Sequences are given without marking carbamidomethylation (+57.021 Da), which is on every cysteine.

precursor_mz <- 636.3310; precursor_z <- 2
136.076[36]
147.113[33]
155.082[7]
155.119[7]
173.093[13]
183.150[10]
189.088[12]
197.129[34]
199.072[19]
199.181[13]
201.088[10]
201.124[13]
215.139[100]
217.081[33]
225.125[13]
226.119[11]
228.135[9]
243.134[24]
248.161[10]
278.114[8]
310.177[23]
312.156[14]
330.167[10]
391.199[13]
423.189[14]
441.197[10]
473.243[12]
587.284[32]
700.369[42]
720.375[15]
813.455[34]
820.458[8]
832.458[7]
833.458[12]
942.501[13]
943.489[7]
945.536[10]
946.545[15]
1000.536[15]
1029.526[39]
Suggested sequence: ELSEILNYYK 0.99
Theoretical neutral mass: 1270.6445 Da | Bond coverage: 8 of 9 | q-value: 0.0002 | Observed mass: 1270.647 Da | Residues the ladder does not order: E1-L2
What each peak is: a2 = 215.139; y5 = 700.369; y8 = 1029.526; Y immonium = 136.076; y6 = 813.455; y1 = 147.113; internal-SE = 217.081; y4 = 587.284; b2 = 243.134; y2 = 310.177; internal-SE-H2O = 199.072; b3-H2O = 312.156; b2-H2O = 225.125; internal-LS = 201.124; y7 = 942.501; internal-LNY = 391.199; y3 = 473.243; internal-SE-CO = 189.088; b3 = 330.167; b4-H2O = 441.197; internal-LN = 228.135; internal-NY = 278.114

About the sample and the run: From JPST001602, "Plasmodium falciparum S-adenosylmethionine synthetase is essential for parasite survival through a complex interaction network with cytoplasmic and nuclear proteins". Experimental condition: organism: Plasmodium falciparum; strain: NF54; extract: streptavidin pull-down of biotinylated proteins; method: nanoLC-MS/MS Orbitrap Exploris 480 DDA positive mode. Cleavage enzyme: trypsin. Ions fragmented via HCD.